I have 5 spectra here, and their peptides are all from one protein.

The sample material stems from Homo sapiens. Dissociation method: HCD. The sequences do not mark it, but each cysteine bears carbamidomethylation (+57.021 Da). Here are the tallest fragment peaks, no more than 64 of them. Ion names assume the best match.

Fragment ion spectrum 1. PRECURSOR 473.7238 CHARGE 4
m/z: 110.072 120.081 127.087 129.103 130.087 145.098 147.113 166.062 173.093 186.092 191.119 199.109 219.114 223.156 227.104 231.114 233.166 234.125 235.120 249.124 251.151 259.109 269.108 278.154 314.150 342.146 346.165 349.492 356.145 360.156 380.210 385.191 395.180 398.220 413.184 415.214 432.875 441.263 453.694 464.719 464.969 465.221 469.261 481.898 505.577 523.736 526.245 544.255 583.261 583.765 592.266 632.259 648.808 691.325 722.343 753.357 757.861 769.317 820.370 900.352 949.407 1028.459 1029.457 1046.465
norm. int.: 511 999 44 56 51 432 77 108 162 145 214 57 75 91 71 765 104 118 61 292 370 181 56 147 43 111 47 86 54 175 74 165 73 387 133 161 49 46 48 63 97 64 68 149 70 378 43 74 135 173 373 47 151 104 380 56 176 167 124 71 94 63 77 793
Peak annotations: 110.072 = H immonium, 120.081 = F immonium, 129.103 = y1-H2O, 130.087 = y1-NH3, 145.098 = internal TA-CO, 147.113 = y1, 173.093 = internal TA, 191.119 = internal AF-CO, 199.109 = internal PE-CO, 219.114 = internal AF, 223.156 = internal LH-CO, 227.104 = internal PE, 231.114 = y5^3, 235.120 = internal HP, 249.124 = a2, 251.151 = internal LH, 259.109 = b2-H2O, 269.108 = internal HM, 278.154 = y2, 346.165 = y5^2, 349.492 = y8^3, 356.145 = internal PEE, 360.156 = b3-H2O, 395.180 = y9^3, 398.220 = internal FLH, 415.214 = y3, 432.875 = y10^3, 469.261 = internal AFLH, 481.898 = y11^3, 505.577 = y12^3, 523.736 = y8^2, 526.245 = y4-H2O, 544.255 = y4, 583.261 = y9-H2O^2, 583.765 = y9-H2O^2 isotope, 592.266 = y9^2, 632.259 = internal PEEFE, 648.808 = y10^2, 691.325 = y5, 722.343 = y11^2, 757.861 = y12^2, 769.317 = internal PEEFEH, 820.370 = y6, 949.407 = y7, 1028.459 = y8-H2O, 1029.457 = y8-H2O isotope, 1046.465 = y8
Sequence: EFTAFLHPEEFEHMK
P(correct): 99%
Other possibilities: none

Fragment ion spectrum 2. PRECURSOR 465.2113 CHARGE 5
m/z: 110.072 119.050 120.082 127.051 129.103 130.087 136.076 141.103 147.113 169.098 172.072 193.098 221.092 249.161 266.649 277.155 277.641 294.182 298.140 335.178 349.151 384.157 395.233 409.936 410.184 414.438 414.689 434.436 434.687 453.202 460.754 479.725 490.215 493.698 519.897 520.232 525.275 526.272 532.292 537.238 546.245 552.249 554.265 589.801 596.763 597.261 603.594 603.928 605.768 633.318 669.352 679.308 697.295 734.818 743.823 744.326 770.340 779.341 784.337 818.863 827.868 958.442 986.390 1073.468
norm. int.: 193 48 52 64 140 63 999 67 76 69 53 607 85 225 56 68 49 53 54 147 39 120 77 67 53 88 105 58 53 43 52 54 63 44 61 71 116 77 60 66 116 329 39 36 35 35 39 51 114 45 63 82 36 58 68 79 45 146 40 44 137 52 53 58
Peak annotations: 110.072 = H immonium, 120.082 = F immonium, 129.103 = y1-H2O, 130.087 = y1-NH3, 136.076 = Y immonium, 141.103 = internal PA-CO, 147.113 = y1, 169.098 = internal PA, 172.072 = internal GN, 193.098 = a2, 221.092 = b2, 266.649 = y4^2, 277.155 = y2-NH3, 294.182 = y2, 298.140 = internal PAE, 335.178 = y5^2, 384.157 = b3, 395.233 = y3, 453.202 = y11^3, 479.725 = y8^2, 519.897 = y13^3, 520.232 = y13^3 isotope, 526.272 = a5, 532.292 = y4, 537.238 = y9^2, 552.249 = y14^3, 554.265 = b5, 596.763 = y10-H2O^2, 597.261 = y10-H2O^2 isotope, 605.768 = y10^2, 669.352 = y5, 679.308 = y11^2, 697.295 = internal PAEFHD, 734.818 = y12-H2O^2, 743.823 = y12^2, 744.326 = y12^2 isotope, 770.340 = y13-H2O^2, 779.341 = y13^2, 818.863 = y14-H2O^2, 827.868 = y14^2, 958.442 = y8, 1073.468 = y9
Sequence: GYYLGNPAEFHDSSDHHTFK
P(correct): 99%
Other possibilities: none

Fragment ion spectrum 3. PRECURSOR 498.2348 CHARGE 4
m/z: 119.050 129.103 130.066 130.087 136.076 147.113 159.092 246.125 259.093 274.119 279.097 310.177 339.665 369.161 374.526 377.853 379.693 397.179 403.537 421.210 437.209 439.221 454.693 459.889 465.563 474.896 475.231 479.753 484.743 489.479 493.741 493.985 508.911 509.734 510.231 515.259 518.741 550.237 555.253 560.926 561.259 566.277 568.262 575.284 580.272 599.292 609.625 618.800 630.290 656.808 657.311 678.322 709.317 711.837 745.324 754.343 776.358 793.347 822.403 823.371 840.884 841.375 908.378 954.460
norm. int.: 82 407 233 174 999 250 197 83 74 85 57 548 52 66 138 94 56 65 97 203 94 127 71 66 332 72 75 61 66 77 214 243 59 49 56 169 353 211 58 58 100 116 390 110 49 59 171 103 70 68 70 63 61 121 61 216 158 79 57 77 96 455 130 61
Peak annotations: 129.103 = y1-H2O, 130.087 = y1-NH3, 136.076 = Y immonium, 147.113 = y1, 159.092 = W immonium, 246.125 = internal SW-CO, 259.093 = internal EE, 274.119 = internal SW, 279.097 = b2, 310.177 = y2, 339.665 = b5^2, 369.161 = y5-NH3^2, 397.179 = b6^2, 421.210 = y3-H2O, 439.221 = y3, 454.693 = b7^2, 474.896 = b11^3, 475.231 = b11^3 isotope, 493.985 = p-NH3^4, 509.734 = b8-H2O^2, 510.231 = b8-NH3^2, 515.259 = internal DRDK, 518.741 = b8^2, 560.926 = b13^3, 561.259 = b13^3 isotope, 566.277 = b9-H2O^2, 568.262 = y4, 575.284 = b9^2, 599.292 = y9^2, 609.625 = y14^3, 618.800 = b10^2, 656.808 = y10^2, 657.311 = y10^2 isotope, 678.322 = b5, 711.837 = b11^2, 754.343 = y5, 776.358 = b12^2, 793.347 = b6, 823.371 = y6-H2O, 840.884 = b13^2, 841.375 = y6, 908.378 = b7, 954.460 = y7
Sequence: YDRDKDDKISWEEYK
P(correct): 99%
Other possibilities: none

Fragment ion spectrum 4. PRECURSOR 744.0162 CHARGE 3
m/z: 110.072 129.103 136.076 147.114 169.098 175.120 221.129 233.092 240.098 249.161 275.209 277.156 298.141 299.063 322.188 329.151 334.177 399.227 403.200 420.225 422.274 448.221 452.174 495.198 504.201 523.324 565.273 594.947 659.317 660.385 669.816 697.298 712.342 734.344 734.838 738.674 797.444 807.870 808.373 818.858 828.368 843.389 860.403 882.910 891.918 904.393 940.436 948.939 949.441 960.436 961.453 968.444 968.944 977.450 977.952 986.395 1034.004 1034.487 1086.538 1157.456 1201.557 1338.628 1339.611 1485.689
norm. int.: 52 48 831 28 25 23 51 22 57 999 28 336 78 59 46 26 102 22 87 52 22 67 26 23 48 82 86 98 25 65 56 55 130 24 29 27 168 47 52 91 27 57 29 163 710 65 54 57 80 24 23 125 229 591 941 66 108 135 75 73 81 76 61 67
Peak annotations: 110.072 = H immonium, 129.103 = y1-H2O, 136.076 = Y immonium, 147.114 = y1, 169.098 = internal PA, 249.161 = a2, 275.209 = y2, 277.156 = b2, 298.141 = internal PAE, 334.177 = b3, 399.227 = y6^2, 420.225 = a4, 422.274 = y3, 448.221 = b4, 523.324 = y4, 660.385 = y5, 669.816 = y11^2, 697.298 = internal PAEFHD, 734.344 = y12-H2O^2, 734.838 = y12-NH3^2, 797.444 = y6, 807.870 = y13^2, 808.373 = y13^2 isotope, 843.389 = y14^2, 882.910 = y15-H2O^2, 891.918 = y15^2, 940.436 = y16-NH3^2, 948.939 = y16^2, 949.441 = y16^2 isotope, 968.444 = y17-H2O^2, 968.944 = y17-NH3^2, 977.450 = y17^2, 977.952 = y17^2 isotope, 1086.538 = y9, 1201.557 = y10, 1338.628 = y11, 1485.689 = y12
Sequence: YLGNPAEFHDSSDHHTFKK
P(correct): 99%
Other possibilities: none

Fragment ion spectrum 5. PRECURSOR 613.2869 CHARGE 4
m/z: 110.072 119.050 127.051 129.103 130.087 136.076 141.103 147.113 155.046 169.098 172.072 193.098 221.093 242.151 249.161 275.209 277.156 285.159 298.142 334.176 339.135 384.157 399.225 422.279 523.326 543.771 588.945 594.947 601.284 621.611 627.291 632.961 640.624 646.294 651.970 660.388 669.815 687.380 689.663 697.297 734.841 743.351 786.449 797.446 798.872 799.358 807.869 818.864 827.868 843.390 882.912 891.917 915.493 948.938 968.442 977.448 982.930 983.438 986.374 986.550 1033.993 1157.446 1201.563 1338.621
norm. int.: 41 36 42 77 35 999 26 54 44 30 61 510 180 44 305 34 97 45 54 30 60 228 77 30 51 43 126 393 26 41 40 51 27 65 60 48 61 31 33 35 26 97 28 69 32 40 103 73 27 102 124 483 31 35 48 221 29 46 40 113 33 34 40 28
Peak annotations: 110.072 = H immonium, 129.103 = y1-H2O, 130.087 = y1-NH3, 136.076 = Y immonium, 141.103 = internal PA-CO, 147.113 = y1, 169.098 = internal PA, 172.072 = internal GN, 193.098 = a2, 221.093 = b2, 249.161 = internal YL-CO, 275.209 = y2, 277.156 = internal YL, 285.159 = internal LGN, 298.142 = internal PAE, 334.176 = internal YLG, 384.157 = b3, 399.225 = y6^2, 422.279 = y3, 523.326 = y4, 543.771 = y9^2, 594.947 = y15^3, 601.284 = y10^2, 632.961 = y16^3, 651.970 = y17^3, 660.388 = y5, 669.815 = y11^2, 689.663 = y18^3, 697.297 = internal PAEFHD, 734.841 = y12-NH3^2, 743.351 = y12^2, 797.446 = y6, 798.872 = y13-H2O^2, 799.358 = y13-NH3^2, 807.869 = y13^2, 843.390 = y14^2, 882.912 = y15-H2O^2, 891.917 = y15^2, 948.938 = y16^2, 968.442 = y17-H2O^2, 977.448 = y17^2, 1033.993 = y18^2, 1201.563 = y10, 1338.621 = y11
Sequence: GYYLGNPAEFHDSSDHHTFKK
P(correct): 99%
Other possibilities: none

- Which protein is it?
  Reticulocalbin-1 (RCN1, Q15293).

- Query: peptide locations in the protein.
  YDRDKDDKISWEEYK (127-141), GYYLGNPAEFHDSSDHHTFK (146-165), GYYLGNPAEFHDSSDHHTFKK (146-166), YLGNPAEFHDSSDHHTFKK (148-166), EFTAFLHPEEFEHMK (190-204).

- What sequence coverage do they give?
  The coverage comes to 51 of 331 residues, or 15%.